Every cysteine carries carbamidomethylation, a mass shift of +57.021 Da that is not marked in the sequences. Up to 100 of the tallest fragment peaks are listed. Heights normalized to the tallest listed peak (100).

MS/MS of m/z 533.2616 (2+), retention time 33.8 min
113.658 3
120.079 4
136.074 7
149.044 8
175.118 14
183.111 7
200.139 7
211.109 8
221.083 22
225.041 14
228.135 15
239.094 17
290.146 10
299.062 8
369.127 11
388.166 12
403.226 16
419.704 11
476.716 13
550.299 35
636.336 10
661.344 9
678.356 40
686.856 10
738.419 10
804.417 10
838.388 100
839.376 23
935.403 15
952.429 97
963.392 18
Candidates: {"INCQFLDR": 0.99}
Chemical formula: C45H72N14O14S
Mass error: +1.2 ppm
Bonds covered: 7 of 7
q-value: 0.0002
From protein: Eukaryotic translation initiation factor 3 subunit E (eIF3e, O77410)
Organism: Drosophila melanogaster
Observed mass: 1064.509 Da
Order not shown by the fragments: none
Fragment annotation: 838.388 [y6+], 952.429 [y7+], 678.356 [y5+], 550.299 [y4+], 403.226 [y3+], 228.135 [b2+], 935.403 [y7-NH3+], 175.118 [y1+], 476.716 [y7++], 388.166 [b3+], 419.704 [y6++], 290.146 [y2+], 211.109 [b2-NH3+], 200.139 [a2+], 120.079 [immonium F]

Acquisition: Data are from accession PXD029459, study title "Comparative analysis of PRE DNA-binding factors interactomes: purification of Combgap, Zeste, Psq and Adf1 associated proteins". Source species: Drosophila melanogaster. The sample: strain: S2 cells; material: nuclear extract; extract: immunoprecipitation eluate. enzyme=trypsin. The instrument in this experiment was Orbitrap Fusion Lumos.